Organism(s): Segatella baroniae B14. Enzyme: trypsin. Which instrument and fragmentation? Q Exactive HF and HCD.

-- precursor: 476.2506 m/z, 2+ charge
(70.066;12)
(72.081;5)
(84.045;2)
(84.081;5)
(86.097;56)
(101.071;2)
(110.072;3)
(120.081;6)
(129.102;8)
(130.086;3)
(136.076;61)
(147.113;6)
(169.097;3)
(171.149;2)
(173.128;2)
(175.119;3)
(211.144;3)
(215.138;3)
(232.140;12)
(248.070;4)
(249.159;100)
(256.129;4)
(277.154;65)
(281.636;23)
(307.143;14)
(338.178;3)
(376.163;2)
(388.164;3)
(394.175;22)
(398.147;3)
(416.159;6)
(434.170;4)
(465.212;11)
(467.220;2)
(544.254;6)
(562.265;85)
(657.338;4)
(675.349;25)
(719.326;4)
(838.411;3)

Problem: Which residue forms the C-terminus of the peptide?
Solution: K, lysine.

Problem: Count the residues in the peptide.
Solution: The peptide has 8 residues.

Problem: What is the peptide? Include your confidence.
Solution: LYLPASC[Carbamidomethyl]K
Confidence in the match: very high, 99%
Runners-up: -

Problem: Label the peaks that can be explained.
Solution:
70.066: imm(P)
84.081: imm(K-NH3)
86.097: imm(L/I)
129.102: y1-H2O
130.086: y1-NH3
136.076: imm(Y)
147.113: y1
169.097: int. PA
211.144: int. LP
248.070: int. SC[Carbamidomethyl]
249.159: a2
256.129: int. PAS
277.154: b2
281.636: y5²⁺
307.143: y2
338.178: y6²⁺
376.163: y3-H2O
394.175: y3
416.159: int. PASC[Carbamidomethyl]
465.212: y4
544.254: y5-H2O
562.265: y5
657.338: y6-H2O
675.349: y6
838.411: y7

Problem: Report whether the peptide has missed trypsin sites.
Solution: None.

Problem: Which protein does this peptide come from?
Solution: Putative lipoprotein (PBR_1095, D8E006), residues 151 to 158.